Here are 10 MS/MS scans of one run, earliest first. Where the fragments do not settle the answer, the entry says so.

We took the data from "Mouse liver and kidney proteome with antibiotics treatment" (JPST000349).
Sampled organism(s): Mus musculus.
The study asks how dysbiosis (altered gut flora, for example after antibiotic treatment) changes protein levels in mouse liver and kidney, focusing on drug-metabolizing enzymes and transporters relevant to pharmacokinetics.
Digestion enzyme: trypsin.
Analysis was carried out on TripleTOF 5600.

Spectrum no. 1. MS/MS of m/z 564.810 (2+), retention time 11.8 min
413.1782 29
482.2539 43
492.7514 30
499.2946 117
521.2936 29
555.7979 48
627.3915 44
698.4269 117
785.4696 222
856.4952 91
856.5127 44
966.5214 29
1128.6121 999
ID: SGQASAKPNLR 99%
Ion assignments:
413.1782	b5-H2O
499.2946	y4
521.2936	y10 2+
555.7979	parent-H2O 2+
627.3915	y5
698.4269	y6
785.4696	y7
856.4952	y8
1128.6121	parent

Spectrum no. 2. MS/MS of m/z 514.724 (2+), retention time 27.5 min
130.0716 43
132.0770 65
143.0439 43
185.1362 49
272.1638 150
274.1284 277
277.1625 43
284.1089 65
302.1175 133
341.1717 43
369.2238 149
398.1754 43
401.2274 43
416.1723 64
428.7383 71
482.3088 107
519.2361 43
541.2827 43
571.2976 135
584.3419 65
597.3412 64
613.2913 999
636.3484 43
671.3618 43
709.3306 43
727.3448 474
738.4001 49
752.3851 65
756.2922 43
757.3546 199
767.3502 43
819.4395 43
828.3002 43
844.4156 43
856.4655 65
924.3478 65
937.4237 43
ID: DWNPDEPR 80%; or anything else 20%
Ion assignments:
302.1175	b2
613.2913	y5
709.3306	y6-H2O
727.3448	y6

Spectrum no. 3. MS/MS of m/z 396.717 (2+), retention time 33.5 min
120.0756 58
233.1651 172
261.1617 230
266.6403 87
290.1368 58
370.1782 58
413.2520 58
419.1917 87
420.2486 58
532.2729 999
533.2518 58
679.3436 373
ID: LFSSPNK 95%
Ion assignments:
233.1651	a2
261.1617	b2
266.6403	y5 2+
419.1917	internal FSSP
532.2729	b5
679.3436	y6

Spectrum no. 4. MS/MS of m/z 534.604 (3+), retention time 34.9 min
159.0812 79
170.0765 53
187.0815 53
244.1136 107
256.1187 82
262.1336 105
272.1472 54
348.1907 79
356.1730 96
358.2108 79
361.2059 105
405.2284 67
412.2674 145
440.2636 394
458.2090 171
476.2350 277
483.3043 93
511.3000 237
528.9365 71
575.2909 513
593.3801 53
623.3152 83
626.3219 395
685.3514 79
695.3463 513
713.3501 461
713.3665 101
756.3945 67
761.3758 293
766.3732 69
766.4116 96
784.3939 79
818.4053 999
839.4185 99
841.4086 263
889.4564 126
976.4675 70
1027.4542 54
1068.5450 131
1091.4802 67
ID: RSPVADSAGWVDVDK 99%
Ion assignments:
262.1336	y2
361.2059	y3
412.2674	a4
440.2636	b4
476.2350	y4
483.3043	a5
511.3000	b5
528.9365	parent-NH3 3+
575.2909	y5
626.3219	b6
695.3463	b7-H2O
713.3501	b7
756.3945	a8
761.3758	y6
766.3732	b8-H2O
784.3939	b8
818.4053	y7
841.4086	b9
889.4564	y8
976.4675	y9
1091.4802	y10

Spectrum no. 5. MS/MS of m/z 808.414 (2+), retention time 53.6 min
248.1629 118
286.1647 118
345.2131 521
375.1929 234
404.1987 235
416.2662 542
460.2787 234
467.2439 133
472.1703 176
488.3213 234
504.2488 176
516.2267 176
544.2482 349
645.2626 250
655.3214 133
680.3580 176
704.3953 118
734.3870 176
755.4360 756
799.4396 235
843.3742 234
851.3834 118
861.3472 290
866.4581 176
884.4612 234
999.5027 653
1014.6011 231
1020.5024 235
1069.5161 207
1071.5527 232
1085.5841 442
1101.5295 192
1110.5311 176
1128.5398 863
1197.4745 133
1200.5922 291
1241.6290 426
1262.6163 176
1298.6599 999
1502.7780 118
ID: LGFGLEDEPLEAPTK 99%
Ion assignments:
248.1629	y2
345.2131	y3
755.4360	y7
843.3742	b8-H2O
866.4581	y8-H2O
884.4612	y8
999.5027	y9
1071.5527	b10
1110.5311	y10-H2O
1128.5398	y10
1200.5922	b11
1241.6290	y11
1298.6599	y12

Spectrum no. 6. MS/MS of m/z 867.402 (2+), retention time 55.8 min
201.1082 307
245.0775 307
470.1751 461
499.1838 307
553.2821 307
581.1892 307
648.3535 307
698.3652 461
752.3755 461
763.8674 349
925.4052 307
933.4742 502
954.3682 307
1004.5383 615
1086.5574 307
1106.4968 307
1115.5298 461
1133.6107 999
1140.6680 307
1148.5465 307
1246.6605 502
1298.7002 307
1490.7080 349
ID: ENDEIEAGIDGVVSMR 90%
Ion assignments:
648.3535	y6
933.4742	y9
1004.5383	y10
1115.5298	y11-H2O
1246.6605	y12
1490.7080	y14

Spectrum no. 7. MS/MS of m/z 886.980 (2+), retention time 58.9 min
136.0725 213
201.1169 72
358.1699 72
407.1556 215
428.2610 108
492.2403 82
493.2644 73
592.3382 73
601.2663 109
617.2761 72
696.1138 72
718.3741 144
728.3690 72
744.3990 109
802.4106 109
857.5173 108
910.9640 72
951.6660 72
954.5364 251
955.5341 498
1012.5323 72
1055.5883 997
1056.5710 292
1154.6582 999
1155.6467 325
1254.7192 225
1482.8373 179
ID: YQDLVVTPIQQALER 90%
Ion assignments:
407.1556	b3
718.3741	b6
744.3990	y6
954.5364	y8
1012.5323	b9-NH3
1055.5883	y9
1154.6582	y10

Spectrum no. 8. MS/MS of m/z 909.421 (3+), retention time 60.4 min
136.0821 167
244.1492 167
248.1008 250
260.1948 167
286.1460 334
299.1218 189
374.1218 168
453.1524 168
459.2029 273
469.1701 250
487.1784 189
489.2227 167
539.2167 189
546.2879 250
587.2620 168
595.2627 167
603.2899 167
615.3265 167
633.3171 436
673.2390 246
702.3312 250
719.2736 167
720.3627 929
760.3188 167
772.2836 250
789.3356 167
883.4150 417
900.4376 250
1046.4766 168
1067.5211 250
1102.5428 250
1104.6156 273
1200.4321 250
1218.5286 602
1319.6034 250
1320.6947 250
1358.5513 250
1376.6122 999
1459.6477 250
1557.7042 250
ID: NASTDNSVITVFTGTGDYYSSGNDLK 90%
Ion assignments:
260.1948	y2
546.2879	y5
633.3171	y6
673.2390	b7-NH3
702.3312	y7-H2O
720.3627	y7
789.3356	b8
883.4150	y8
1046.4766	y9
1102.5428	b11
1218.5286	y11
1376.6122	y13
1459.6477	y14-H2O

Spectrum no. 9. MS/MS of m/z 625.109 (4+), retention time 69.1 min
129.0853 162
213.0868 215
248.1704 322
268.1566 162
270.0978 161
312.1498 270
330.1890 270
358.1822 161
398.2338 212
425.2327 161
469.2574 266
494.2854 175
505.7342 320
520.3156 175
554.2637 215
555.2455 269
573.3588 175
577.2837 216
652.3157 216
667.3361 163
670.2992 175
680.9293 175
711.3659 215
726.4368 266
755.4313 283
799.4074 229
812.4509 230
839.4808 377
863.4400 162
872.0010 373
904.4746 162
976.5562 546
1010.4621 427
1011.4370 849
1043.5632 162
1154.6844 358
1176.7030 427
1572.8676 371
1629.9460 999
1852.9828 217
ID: ALLDTLQLGPDALTVHLIHEVTK 60%; or anything else 40%
Ion assignments:
755.4313	b7
872.0010	y16 2+
976.5562	y8
1572.8676	y14

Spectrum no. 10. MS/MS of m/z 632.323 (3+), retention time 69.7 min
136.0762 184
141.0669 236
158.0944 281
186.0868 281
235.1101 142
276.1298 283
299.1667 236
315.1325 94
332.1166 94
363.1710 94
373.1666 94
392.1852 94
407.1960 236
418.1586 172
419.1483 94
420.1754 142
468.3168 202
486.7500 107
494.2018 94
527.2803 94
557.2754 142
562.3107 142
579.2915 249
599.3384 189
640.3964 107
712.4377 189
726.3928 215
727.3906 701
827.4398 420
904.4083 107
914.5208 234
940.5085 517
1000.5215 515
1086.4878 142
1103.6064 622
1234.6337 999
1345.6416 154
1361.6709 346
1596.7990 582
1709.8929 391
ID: NAISFQMYLDIMHALK 90%
Ion assignments:
136.0762	imm. Y
158.0944	a2
186.0868	b2
235.1101	internal SF
299.1667	b3
392.1852	internal YLD
599.3384	y5
827.4398	y7
1103.6064	y9
1234.6337	y10
1345.6416	y11-NH3
1596.7990	y13
1709.8929	y14